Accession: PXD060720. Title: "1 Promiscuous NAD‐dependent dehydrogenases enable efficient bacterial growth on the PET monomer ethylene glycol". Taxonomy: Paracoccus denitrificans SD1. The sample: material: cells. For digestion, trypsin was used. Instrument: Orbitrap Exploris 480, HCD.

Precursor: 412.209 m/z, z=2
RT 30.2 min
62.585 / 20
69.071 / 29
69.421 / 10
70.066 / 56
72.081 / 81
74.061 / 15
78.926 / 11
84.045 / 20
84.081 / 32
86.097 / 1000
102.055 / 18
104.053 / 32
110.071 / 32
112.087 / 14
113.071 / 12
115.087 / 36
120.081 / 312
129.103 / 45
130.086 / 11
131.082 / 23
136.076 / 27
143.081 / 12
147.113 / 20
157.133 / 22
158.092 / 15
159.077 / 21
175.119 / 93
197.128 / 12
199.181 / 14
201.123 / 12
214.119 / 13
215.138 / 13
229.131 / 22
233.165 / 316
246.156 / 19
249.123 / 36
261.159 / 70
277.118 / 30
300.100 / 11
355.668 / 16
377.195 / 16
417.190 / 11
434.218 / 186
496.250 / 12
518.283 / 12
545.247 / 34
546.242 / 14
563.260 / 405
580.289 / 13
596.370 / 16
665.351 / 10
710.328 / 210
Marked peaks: 175.12 y1 +R, 246.16 y2 +A, 377.20 y3 +M, 434.22 y4 +G, 563.26 y5 +E, 710.33 y6 +F, 355.67 y6++, 261.16 b2 +IF, 158.09 y1-NH3, 229.13 y2-NH3, 417.19 y4-NH3, 545.25 y5-H2O, 233.17 a2, 249.12 int(FE-CO), 277.12 int(FE), 84.05 imm. E-H2O, 86.10 imm. L/I, 102.06 imm. E, 104.05 imm. M, 112.09 imm. R-NH3, 120.08 imm. F
Rank 1: IFEGMAR
P(correct): 99%
Modified residues: none
Matched intensity: 81%
Cleavages seen: 6 of 6
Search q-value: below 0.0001
Species: Paracoccus denitrificans
Residues the ladder does not order: none